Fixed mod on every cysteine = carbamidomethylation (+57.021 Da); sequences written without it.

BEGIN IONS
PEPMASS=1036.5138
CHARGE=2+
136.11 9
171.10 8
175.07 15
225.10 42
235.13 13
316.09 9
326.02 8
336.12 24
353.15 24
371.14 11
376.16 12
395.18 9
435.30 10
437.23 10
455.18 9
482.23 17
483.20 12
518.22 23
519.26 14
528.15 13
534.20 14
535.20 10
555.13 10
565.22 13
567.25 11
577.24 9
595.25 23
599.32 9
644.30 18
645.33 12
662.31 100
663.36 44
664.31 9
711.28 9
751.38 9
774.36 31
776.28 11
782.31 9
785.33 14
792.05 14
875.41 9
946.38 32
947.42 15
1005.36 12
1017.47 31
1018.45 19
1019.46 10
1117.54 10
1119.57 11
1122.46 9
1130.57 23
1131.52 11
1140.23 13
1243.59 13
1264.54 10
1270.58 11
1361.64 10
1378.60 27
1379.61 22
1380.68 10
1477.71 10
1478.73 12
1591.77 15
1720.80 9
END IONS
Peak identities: 175.07 y1, 225.10 b2, 336.12 b3-NH3, 353.15 b3, 482.23 b4, 518.22 y4, 567.25 a5, 577.24 b5-H2O, 595.25 b5, 599.32 b10 2+, 875.41 y7, 1117.54 y9, 1264.54 y10, 1361.64 y11-NH3, 1378.60 y11, 1379.61 y11 isotope, 1477.71 y12
Best candidate: SHQELVNFLENQDIMVR
How sure: very high
Other contenders: none in contention
Precursor mass error: -1.3 ppm | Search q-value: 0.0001 | Protein match: Aminotransferase, class V (Tery_0185, Q119Z8) | Residues: 344-360 | Species: Trichodesmium erythraeum | Observed mass: 2071.013 Da

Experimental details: Sample from Trichodesmium erythraeum IMS101. Sample details: strain: IMS101. Protease used: trypsin. Instrument used: Orbitrap Fusion. Fragment m/z values are accurate only to about 0.5.